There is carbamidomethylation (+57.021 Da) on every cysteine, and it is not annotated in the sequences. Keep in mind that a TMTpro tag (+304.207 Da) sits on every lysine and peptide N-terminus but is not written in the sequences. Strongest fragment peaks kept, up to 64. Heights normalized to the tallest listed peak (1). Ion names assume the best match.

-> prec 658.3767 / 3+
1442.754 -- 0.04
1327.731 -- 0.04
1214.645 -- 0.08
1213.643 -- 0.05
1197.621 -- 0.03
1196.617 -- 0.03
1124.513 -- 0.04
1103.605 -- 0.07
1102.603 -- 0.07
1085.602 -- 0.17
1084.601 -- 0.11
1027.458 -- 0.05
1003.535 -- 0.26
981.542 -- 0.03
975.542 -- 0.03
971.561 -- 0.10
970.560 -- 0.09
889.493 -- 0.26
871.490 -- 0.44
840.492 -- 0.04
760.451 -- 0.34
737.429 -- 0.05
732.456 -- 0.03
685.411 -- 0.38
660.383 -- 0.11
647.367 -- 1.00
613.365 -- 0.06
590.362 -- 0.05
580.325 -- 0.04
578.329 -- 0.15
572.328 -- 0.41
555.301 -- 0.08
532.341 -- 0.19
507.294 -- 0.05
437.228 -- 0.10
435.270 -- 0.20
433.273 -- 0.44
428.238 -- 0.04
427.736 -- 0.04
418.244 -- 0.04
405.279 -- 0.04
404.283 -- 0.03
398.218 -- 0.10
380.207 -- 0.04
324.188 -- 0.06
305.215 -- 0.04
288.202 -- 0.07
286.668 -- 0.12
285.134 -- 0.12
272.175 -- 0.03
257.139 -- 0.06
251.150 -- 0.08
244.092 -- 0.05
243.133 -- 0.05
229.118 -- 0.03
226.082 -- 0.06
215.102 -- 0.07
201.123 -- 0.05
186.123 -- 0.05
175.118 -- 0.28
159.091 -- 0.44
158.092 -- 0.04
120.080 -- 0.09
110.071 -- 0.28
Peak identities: [(175.118, "y1+"), (288.202, "y2+"), (435.270, "y3+"), (572.328, "y4+"), (286.668, "y4++"), (685.411, "y5+"), (871.490, "y6+"), (970.560, "y7+"), (1084.601, "y8+"), (1213.643, "y9+"), (433.273, "b1+"), (532.341, "b2+"), (647.367, "b3+"), (760.451, "b4+"), (889.493, "b5+"), (1003.535, "b6+"), (1102.603, "b7+"), (158.092, "y1-NH3+"), (418.244, "y3-NH3+"), (555.301, "y4-NH3+"), (427.736, "y6-NH3++"), (1196.617, "y9-NH3+"), (405.279, "a1+"), (732.456, "a4+"), (975.542, "a6+"), (201.123, "DL-CO internal"), (215.102, "VD internal"), (226.082, "EN-H2O internal"), (229.118, "DL internal"), (243.133, "LE internal"), (244.092, "EN internal"), (251.150, "LH internal"), (257.139, "HF-CO internal"), (285.134, "HF internal"), (398.218, "LHF internal"), (437.228, "WLH internal"), (110.071, "immonium H"), (120.080, "immonium F"), (159.091, "immonium W"), (305.215, "whole tag"), (971.561, "y7+ isotope"), (1103.605, "b7+ isotope"), (1197.621, "y9-NH3+ isotope")]
Suggested sequence: QVDLENVWLHFIR
How sure: 0.90
Modifications: only the fixed ones; Formula: C86[13C]7H142N22[15N]2O23; Calculated mass: 1972.0855 Da; Error: +11.5 ppm; Intensity explained: 85%; Bonds covered: 12 of 12; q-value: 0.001; Protein: Procollagen-lysine,2-oxoglutarate 5-dioxygenase 2 (PLOD2, O00469); Taxon: Homo sapiens; Observed mass: 1972.108 Da; Order not shown by the fragments: none

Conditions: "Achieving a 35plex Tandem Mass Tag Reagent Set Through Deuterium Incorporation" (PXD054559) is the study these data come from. Species of origin: Homo sapiens. Recorded for this sample: material: cells. Proteins were subjected to digestion with trypsin. Note that fragmentation was by HCD.